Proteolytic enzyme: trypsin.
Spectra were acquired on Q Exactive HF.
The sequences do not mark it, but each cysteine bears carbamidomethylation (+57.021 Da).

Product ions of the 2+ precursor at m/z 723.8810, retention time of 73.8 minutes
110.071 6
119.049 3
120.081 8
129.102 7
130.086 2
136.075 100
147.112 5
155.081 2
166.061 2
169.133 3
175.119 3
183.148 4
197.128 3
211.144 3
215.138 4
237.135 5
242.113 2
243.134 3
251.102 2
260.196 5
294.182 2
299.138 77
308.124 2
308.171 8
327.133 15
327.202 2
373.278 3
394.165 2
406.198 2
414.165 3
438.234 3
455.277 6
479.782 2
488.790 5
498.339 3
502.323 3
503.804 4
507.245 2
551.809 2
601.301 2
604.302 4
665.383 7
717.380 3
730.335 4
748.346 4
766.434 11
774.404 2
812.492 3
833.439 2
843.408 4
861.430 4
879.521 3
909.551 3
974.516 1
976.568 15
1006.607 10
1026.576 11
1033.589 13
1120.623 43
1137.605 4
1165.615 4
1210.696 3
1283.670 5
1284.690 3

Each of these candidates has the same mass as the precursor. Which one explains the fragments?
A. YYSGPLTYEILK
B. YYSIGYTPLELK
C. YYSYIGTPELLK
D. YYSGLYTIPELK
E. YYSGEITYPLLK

A, i.e. YYSGPLTYEILK.

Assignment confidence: 99%
Matched peaks: 147.112 -> y1 +K, 260.196 -> y2 +L, 373.278 -> y3 +I, 502.323 -> y4 +E, 665.383 -> y5 +Y, 766.434 -> y6 +T, 879.521 -> y7 +L, 976.568 -> y8 +P, 488.790 -> y8 2+, 1033.589 -> y9 +G, 1120.623 -> y10 +S, 1283.670 -> y11 +Y, 327.133 -> b2 +YY, 414.165 -> b3 +S, 129.102 -> y1-H2O, 130.086 -> y1-NH3, 479.782 -> y8-H2O 2+, 551.809 -> y10-H2O 2+, 299.138 -> a2, 155.081 -> int. GP, 183.148 -> int. PL-CO, 197.128 -> int. LT-H2O, 211.144 -> int. PL, 215.138 -> int. LT, 242.113 -> int. SGP, 243.134 -> int. EI, 251.102 -> int. YS, 308.124 -> int. YSG, 406.198 -> int. YEI, 507.245 -> int. LTYE, 717.380 -> int. PLTYEI, 136.075 -> immonium Y